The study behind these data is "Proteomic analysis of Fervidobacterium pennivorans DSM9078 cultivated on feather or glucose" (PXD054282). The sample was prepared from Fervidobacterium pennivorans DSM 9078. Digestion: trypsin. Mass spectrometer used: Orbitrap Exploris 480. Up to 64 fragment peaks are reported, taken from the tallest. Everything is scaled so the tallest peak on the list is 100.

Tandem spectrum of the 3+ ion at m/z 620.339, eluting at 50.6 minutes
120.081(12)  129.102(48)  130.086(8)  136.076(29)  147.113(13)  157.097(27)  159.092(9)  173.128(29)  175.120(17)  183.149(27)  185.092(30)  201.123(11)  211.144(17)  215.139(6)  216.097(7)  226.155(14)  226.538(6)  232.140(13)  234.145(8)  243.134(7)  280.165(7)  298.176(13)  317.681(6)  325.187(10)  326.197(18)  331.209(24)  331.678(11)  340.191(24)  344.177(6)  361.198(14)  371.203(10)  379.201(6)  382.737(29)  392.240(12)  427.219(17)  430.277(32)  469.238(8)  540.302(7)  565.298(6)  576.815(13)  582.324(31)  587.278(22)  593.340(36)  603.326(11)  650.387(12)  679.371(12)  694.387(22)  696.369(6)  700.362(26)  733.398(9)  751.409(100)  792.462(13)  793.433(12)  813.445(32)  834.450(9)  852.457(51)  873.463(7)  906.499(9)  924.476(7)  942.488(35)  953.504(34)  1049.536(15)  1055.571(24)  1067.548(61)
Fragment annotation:
| m/z | ion |
|---|---|
| 129.102 | internal-VG-CO |
| 136.076 | imm. Y |
| 157.097 | internal-VG |
| 175.120 | y1 |
| 183.149 | a2 |
| 211.144 | b2 |
| 216.097 | internal-NT |
| 226.155 | internal-PK |
| 232.140 | y2 |
| 325.187 | internal-NPL |
| 331.209 | y3 |
| 331.678 | b6-NH3++ |
| 340.191 | b6++ |
| 430.277 | y4 |
| 469.238 | internal-PKEN |
| 565.298 | b5-NH3 |
| 582.324 | b5 |
| 593.340 | y5 |
| 679.371 | b6 |
| 694.387 | y6 |
| 696.369 | y13++ |
| 733.398 | y7-H2O |
| 751.409 | y7 |
| 792.462 | b7 |
| 834.450 | y8-H2O |
| 852.457 | y8 |
| 873.463 | y16++ |
| 906.499 | b8 |
| 953.504 | y9 |
| 1049.536 | y10-H2O |
| 1067.548 | y10 |
Shortlist:
1. LPKENPLNTTGTYVVGR (99%)
Molecular formula: C82H135N23O26
Monoisotopic mass: 1857.9949 Da
Matched intensity: 61%
From protein: PDZ domain-containing protein (Ferpe_0387, H9UAI4)
Residues: 487-503
Precursor neutral mass: 1857.995 Da